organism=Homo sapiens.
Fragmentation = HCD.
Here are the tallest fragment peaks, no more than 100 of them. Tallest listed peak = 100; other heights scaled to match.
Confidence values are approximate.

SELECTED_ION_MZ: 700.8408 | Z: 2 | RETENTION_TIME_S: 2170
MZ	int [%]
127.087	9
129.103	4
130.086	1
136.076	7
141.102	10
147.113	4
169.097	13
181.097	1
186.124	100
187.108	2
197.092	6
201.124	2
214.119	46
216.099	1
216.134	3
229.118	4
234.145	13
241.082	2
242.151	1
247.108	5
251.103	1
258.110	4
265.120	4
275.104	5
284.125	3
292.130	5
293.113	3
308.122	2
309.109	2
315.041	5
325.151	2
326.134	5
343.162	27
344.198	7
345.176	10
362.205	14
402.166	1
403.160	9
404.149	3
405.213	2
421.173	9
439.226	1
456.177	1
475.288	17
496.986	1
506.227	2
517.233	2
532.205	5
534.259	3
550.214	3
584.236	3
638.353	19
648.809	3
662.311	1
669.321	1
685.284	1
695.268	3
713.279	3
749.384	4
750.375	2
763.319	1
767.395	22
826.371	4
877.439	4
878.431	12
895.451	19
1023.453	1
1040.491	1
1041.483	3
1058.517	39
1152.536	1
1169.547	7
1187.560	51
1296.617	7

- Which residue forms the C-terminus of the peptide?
  K (lysine).

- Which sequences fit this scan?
  NVEYQEYLQSK [99%]

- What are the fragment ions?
  129.10 y1-H2O; 130.09 y1-NH3; 136.08 imm. Y; 147.11 y1; 186.12 a2; 197.09 b2-NH3; 201.12 internal-VE-CO; 214.12 b2; 216.10 internal-QS; 216.13 y2-H2O; 229.12 internal-VE; 234.15 y2; 242.15 internal-LQ; 258.11 internal-QE; 265.12 internal-EY-CO; 275.10 internal-EY-H2O; 292.13 internal-YQ; 293.11 internal-EY; 325.15 b3-H2O; 326.13 b3-NH3; 343.16 b3; 345.18 y3-NH3; 362.21 y3; 403.16 internal-EYQ-H2O; 405.21 internal-YLQ; 421.17 internal-EYQ; 439.23 y7-H2O 2+; 475.29 y4; 506.23 b4; 534.26 internal-QEYL; 550.21 internal-EYQE; 584.24 internal-YQEY; 638.35 y5; 749.38 y6-H2O; 750.38 y6-NH3; 767.40 y6; 877.44 y7-H2O; 878.43 y7-NH3; 895.45 y7; 1041.48 y8-NH3; 1058.52 y8; 1169.55 y9-H2O; 1187.56 y9

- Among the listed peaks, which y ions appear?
  y1, y2, y3, y4, y5, y6, y7, y8 and y9.

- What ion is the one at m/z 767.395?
  It is y6 at m/z 767.395: the last 6 residues (EYLQSK), charge 1+.

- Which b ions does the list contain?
  b2, b3 and b4.

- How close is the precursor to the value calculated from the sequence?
  Expected m/z 700.8383; deviation +3.6 ppm.